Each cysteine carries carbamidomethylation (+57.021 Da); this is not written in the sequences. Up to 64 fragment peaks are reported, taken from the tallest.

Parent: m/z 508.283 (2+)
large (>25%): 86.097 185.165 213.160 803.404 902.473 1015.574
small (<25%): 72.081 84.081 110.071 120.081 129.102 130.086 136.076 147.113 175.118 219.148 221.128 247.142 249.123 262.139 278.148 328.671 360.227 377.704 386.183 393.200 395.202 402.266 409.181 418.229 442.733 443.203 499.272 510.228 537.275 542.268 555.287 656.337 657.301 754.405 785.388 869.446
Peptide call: LVFTHGVDK (99%)
PTMs: none
Intensity explained: 90%
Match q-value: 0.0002
Observed mass: 1014.551 Da
Fragment matches: imm(V) (72.081), imm(K-NH3) (84.081), imm(L/I) (86.097), imm(H) (110.071), imm(F) (120.081), y1-H2O (129.102), y1-NH3 (130.086), y1 (147.113), a2 (185.165), b2 (213.160), int. VF-CO (219.148), int. FT-CO (221.128), int. VF (247.142), int. FT (249.123), y2 (262.139), y5^2 (278.148), y6^2 (328.671), b3 (360.227), int. FTH (386.183), y7-H2O^2 (393.200), int. THGV (395.202), int. HGVD (409.181), y4 (418.229), y8-H2O^2 (442.733), int. FTHG (443.203), precursor-H2O^2 (499.272), y5-H2O (537.275), y5 (555.287), y6 (656.337), y7-H2O (785.388), y7 (803.404), b8 (869.446), y8 (902.473)

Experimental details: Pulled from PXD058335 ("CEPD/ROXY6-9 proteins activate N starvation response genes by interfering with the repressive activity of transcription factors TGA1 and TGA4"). The specimen is from Arabidopsis thaliana. Roots labeled with 150 µM biotin for 1 h; streptavidin bead enrichment of biotinylated proteins, SDS-PAGE in-gel trypsin digest, C18 StageTip cleanup; nanoLC-MS/MS on Q Exactive HF, DDA top10 HCD. Conditions of this sample: strain: Col-0; material: root; treatment: biotin 150 µM, 1 h; extract: streptavidin pull-down of biotinylated proteins. Proteolytic enzyme: trypsin. These spectra were measured on Q Exactive HF. Fragment peaks have been charge-reduced to 1+ wherever their charge could be determined.